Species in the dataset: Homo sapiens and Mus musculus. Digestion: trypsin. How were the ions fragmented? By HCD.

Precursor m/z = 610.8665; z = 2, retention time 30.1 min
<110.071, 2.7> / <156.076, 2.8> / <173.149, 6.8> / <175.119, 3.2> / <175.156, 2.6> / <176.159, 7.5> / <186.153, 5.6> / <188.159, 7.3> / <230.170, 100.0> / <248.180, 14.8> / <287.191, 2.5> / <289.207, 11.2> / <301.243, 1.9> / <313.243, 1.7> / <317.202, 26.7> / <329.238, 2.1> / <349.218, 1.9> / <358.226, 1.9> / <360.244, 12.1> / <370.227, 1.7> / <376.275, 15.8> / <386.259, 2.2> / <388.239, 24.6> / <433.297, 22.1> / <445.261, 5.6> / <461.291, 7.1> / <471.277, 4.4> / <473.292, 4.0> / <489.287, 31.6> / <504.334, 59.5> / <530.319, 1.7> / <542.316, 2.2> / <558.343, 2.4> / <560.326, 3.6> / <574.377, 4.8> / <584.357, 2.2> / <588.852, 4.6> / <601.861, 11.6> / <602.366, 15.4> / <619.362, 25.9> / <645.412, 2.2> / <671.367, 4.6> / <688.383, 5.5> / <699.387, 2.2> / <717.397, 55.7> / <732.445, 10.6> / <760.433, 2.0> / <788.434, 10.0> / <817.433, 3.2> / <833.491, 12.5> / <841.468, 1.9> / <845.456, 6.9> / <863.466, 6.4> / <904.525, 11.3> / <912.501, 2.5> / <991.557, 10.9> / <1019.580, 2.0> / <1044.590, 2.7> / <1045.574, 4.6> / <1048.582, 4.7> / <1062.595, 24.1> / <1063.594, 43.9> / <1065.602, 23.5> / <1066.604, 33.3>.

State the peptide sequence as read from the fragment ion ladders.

The precursor at m/z 610.8665 with charge 2+ has a neutral mass of 1219.718 Da.

y fragments, read from the C-terminus, starting with one water and one proton (19.018):
y1 376.275: +357.257 = K(+229.16)
y2 433.297: +57.022 = G
y3 504.334: +71.037 = A
y4 619.362: +115.028 = D
y5 732.445: +113.083 = L/I
y6 833.491: +101.046 = T
y7 904.525: +71.034 = A
From the last y ion to the intact peptide (MH+): 316.20 = S with the terminal +229.16

b series, read from the N-terminus, starting from a proton (1.007):
b1 317.202: +316.195 = S with the terminal +229.16
b2 388.239: +71.037 = A
b3 489.287: +101.048 = T
b4 602.366: +113.079 = L/I
b5 717.397: +115.031 = D
b6 788.434: +71.037 = A
b7 845.456: +57.022 = G
Between the last b ion and the whole peptide (MH+ - H2O): 357.26 = K(+229.16)

The peptide (tmt)-SATLDAGK(tmt) is the match, with a theoretical mass of 1219.718 Da. These steps cannot tell L from I.

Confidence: 99%
Peak identities: 230.170 [tag ion], 289.207 [a1], 317.202 [b1], 360.244 [a2], 370.227 [b2-H2O], 376.275 [y1], 388.239 [b2], 433.297 [y2], 461.291 [a3], 471.277 [b3-H2O], 489.287 [b3], 504.334 [y3], 574.377 [a4], 584.357 [b4-H2O], 601.861 [parent-H2O++], 602.366 [b4], 619.362 [y4], 699.387 [b5-H2O], 717.397 [b5], 732.445 [y5], 788.434 [b6], 833.491 [y6], 845.456 [b7], 904.525 [y7]